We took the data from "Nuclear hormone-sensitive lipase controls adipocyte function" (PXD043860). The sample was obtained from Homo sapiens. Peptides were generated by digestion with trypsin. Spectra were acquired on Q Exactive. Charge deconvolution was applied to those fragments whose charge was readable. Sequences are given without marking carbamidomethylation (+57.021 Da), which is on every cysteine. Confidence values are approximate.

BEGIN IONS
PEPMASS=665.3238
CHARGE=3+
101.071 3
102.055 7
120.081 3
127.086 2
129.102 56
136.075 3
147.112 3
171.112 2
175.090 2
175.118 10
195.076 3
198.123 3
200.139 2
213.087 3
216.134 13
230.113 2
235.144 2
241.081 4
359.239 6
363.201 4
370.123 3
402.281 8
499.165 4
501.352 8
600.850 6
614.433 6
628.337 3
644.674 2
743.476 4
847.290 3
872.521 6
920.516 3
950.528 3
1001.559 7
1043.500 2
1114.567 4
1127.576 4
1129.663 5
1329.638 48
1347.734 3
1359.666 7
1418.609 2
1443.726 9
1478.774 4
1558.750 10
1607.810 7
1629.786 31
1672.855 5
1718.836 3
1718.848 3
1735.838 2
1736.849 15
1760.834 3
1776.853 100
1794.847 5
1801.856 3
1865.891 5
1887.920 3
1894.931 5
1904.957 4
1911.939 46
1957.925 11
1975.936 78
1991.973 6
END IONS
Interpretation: QEEEMM(ox)AKEEELVKVR
Posterior probability: 75%
Next best: QEEEM(ox)MAKEEELVKVR 20%
From protein: Myosin-9 (MYH9, P35579)
Ions assigned (best match): 101.071: a1, 102.055: immonium E, 175.118: y1, 230.113: a2, 241.081: b2-NH3, 370.123: b3-NH3, 402.281: y3, 499.165: b4-NH3, 501.352: y4, 600.850: y10++, 614.433: y5, 743.476: y6, 847.290: b7-H2O, 872.521: y7, 1001.559: y8, 1129.663: y9, 1347.734: y11, 1478.774: y12, 1607.810: y13, 1672.855: y14-CH4SO, 1718.848: y14-H2O, 1736.849: y14, 1865.891: y15